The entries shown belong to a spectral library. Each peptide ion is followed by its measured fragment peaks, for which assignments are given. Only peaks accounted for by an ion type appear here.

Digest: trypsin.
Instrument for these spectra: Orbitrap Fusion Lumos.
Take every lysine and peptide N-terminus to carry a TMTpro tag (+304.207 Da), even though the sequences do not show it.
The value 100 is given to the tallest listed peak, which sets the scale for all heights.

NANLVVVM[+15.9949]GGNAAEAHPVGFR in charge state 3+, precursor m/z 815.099
379.207  17 y3
575.329  64 y5
604.338  73 b3
712.388  38 y6
717.422  100 b4
783.423  40 y7
912.464  21 y8
915.564  28 b6
983.497  17 y9
984.501  18 y9 isotope
1014.630  28 b7
1282.634  33 y13
1365.667  19 y14-CH4SO
Probability: 99%

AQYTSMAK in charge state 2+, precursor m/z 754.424
305.214  40 cleaved tag
348.257  31 a1
376.251  100 b1
451.319  79 y1
476.313  16 a2
504.310  86 b2
522.357  76 y2
639.377  27 a3
653.397  42 y3
667.372  65 b3
740.429  76 y4
745.418  16 prec-H2O^2+
750.412  7 b4-H2O
768.420  50 b4
827.458  6 a5
837.443  17 b5-H2O
841.477  75 y5
855.451  50 b5
968.480  24 b6-H2O
986.494  50 b6
1004.539  53 y6
1029.531  4 a7
1057.528  60 b7
1115.572  9 y7-NH3
1132.597  47 y7
Probability: 99%

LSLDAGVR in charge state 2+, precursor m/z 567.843
175.119  30 y1
305.214  16 cleaved tag
385.218  7 y4-NH3
390.304  5 a1
402.245  100 y4
418.298  10 b1
505.330  7 b2
618.416  6 b3
717.389  8 y7
733.440  34 b4
804.479  6 b5
861.501  17 b6
Probability: 99%

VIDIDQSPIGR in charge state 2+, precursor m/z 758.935
175.119  7 y1
232.140  3 y2
305.213  9 cleaved tag
376.288  16 a1
404.283  37 b1
425.250  14 y4-NH3
442.276  14 y4
512.283  3 y5-NH3
517.365  12 b2
529.307  13 y5
632.393  40 b3
639.356  6 y6-H2O
640.340  14 y6-NH3
657.367  100 y6
745.477  9 b4
749.930  4 prec-H2O^2+
772.396  9 y7
860.504  38 b5
885.478  69 y8
988.560  9 b6
1000.504  14 y9
1047.603  3 a7
1057.582  7 b7-H2O
1075.592  11 b7
1113.587  29 y10
Probability: 99%